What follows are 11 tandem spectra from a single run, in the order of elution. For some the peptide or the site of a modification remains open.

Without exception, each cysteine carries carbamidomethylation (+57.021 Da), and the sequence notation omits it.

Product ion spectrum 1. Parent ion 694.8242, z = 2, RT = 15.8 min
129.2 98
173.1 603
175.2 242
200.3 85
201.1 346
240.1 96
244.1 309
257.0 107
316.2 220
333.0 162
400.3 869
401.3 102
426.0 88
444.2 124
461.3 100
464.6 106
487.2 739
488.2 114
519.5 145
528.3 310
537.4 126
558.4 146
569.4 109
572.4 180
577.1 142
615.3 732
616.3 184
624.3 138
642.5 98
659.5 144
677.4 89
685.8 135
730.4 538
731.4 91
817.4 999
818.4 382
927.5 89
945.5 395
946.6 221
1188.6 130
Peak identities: 129.2 = b2+ | 175.2 = y1+ | 200.3 = b3+ | 257.0 = b4+ | 461.3 = b6+ | 464.6 = y10++ | 659.5 = y15++ | 685.8 = prec-H2O++
Top hit: AGAGM[Oxidation]GGAPPM[Oxidation]AGVGR (confidence 0.40)

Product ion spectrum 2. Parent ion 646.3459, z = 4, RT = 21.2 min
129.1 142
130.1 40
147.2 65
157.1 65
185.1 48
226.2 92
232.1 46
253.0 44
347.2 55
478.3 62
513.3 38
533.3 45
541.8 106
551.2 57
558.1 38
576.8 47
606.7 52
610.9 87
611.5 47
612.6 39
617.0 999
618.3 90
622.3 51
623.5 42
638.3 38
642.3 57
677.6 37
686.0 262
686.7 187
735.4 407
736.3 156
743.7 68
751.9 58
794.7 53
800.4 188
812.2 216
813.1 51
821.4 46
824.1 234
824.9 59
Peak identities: none
Top hit: unknown

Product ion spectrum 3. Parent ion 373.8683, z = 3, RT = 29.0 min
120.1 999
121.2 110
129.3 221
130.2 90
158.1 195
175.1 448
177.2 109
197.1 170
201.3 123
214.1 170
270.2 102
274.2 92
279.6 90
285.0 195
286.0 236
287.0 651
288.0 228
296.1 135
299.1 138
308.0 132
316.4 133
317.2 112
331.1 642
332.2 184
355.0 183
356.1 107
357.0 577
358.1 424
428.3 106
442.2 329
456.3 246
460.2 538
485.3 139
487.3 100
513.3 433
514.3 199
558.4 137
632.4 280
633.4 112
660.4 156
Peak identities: 120.1 = imm F | 158.1 = y1-NH3+ | 175.1 = y1+ | 214.1 = b2+ | 274.2 = y2+ | 299.1 = a3+ | 331.1 = y3+ | 428.3 = a4+ | 442.2 = y4-H2O+ | 456.3 = b4+ | 460.2 = y4+ | 513.3 = b5+ | 514.3 = b5+ isotope | 660.4 = b6+
Top hit: GRIEGFEGVR (confidence 0.95)
Mass error: -0.2 ppm

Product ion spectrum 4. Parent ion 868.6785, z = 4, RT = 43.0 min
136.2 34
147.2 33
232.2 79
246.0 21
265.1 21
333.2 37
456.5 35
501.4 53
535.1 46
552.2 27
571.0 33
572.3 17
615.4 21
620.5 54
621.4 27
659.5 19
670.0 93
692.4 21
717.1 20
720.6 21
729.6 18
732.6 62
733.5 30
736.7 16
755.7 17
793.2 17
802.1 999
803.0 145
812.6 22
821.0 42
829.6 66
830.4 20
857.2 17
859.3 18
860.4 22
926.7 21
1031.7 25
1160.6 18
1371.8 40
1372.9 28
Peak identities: none
Top hit: unassigned

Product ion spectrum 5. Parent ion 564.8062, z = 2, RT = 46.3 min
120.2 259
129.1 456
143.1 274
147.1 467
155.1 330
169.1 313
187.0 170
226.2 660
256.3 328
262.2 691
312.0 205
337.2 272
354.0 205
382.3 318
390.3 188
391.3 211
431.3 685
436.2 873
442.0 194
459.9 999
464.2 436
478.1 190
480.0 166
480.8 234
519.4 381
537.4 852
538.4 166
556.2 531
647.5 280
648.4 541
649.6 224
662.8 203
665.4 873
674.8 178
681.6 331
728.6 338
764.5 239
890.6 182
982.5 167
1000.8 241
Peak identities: 120.2 = imm F | 129.1 = y1-H2O+ | 147.1 = y1+ | 262.2 = y2+ | 337.2 = a4+ | 390.3 = y3+ | 431.3 = y7++ | 459.9 = y8++ | 464.2 = b5+ | 537.4 = y4+ | 538.4 = y4+ isotope | 556.2 = prec-H2O++ | 665.4 = y5+ | 764.5 = y6+ | 982.5 = b9+
Top hit: [Gln->pyro-Glu]-QVGPVQFKDK (confidence 0.99)
Mass error: +0.3 ppm

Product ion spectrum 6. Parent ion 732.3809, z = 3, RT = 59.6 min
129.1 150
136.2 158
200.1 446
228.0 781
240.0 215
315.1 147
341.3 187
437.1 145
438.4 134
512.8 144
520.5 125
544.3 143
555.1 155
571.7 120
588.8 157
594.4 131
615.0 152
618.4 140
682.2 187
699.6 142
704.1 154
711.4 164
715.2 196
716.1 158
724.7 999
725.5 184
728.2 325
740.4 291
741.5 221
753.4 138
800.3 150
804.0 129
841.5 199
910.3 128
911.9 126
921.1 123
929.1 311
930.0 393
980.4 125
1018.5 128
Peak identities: none
Top hit: no reliable match

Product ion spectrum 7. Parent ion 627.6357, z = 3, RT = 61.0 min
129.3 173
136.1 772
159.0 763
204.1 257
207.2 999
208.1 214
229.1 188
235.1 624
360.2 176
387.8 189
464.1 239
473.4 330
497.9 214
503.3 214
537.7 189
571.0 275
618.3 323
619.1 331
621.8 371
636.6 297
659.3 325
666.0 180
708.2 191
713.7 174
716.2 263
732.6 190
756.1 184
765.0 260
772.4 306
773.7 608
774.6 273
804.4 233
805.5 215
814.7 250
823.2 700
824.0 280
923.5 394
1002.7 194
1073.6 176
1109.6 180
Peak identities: 136.1 = imm Y | 159.0 = imm W | 473.4 = y4+ | 618.3 = y5-H2O+ | 621.8 = prec-H2O+++ | 636.6 = y5+ | 659.3 = b6+ | 772.4 = b7+ | 804.4 = b14++ | 923.5 = y8+ | 1109.6 = y9+
Top hit: HADTYALWGETYAQVR (confidence 0.65)

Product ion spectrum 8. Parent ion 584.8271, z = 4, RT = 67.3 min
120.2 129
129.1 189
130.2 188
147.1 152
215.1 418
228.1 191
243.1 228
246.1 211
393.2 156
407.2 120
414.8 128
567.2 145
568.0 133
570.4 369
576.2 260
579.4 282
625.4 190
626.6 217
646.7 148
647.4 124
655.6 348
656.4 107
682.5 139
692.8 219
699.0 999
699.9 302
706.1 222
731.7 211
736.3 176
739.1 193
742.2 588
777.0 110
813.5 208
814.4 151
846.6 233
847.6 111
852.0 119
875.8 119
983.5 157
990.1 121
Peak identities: 129.1 = y1-H2O+ | 147.1 = y1+ | 215.1 = a2+ | 228.1 = y2-H2O+ | 243.1 = b2+ | 246.1 = y2+ | 407.2 = b7++ | 570.4 = y11++ | 655.6 = y13++ | 699.0 = y20+++ | 706.1 = y14++ | 742.2 = y21+++ or b6+ | 813.5 = b7+ | 846.6 = y8+ | 847.6 = y8+ isotope | 983.5 = y9+
Top hit: LEEVRDALTGIGVHGLTVTEVK (confidence 0.98)
Mass error: +2.0 ppm

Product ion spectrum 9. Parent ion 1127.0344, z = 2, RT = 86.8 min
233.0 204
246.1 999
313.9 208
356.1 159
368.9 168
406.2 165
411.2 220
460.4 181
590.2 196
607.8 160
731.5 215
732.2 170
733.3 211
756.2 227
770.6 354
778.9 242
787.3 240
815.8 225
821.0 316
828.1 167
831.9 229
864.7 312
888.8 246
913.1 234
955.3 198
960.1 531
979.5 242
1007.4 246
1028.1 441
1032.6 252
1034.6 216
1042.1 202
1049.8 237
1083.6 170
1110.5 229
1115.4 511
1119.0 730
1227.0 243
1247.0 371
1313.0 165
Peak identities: none
Top hit: none found

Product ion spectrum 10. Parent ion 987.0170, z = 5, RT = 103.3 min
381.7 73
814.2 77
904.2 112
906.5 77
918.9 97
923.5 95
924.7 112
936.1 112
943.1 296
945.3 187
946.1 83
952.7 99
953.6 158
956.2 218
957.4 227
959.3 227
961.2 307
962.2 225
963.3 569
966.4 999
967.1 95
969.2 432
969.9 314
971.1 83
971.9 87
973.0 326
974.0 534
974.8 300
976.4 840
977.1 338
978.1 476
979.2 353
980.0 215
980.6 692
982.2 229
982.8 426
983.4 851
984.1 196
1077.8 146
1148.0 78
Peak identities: none
Top hit: no confident match

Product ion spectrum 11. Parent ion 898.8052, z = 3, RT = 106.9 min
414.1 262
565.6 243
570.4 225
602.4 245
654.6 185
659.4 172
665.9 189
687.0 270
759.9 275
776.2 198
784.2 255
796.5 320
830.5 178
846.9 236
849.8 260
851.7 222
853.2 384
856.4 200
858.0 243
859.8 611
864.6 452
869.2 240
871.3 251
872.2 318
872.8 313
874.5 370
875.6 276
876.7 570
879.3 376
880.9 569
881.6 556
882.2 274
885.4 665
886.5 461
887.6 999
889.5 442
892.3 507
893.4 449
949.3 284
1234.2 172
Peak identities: none
Top hit: no peptide assigned

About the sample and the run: The sample was prepared from Methylorubrum extorquens PA1. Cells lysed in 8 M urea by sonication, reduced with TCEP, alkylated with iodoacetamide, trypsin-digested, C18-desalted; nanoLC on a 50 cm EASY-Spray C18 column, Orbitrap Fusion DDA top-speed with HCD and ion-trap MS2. Protease used: trypsin. Instrument: Orbitrap Fusion (fragmentation by HCD). The fragment scans are low resolution (about ±0.5 m/z).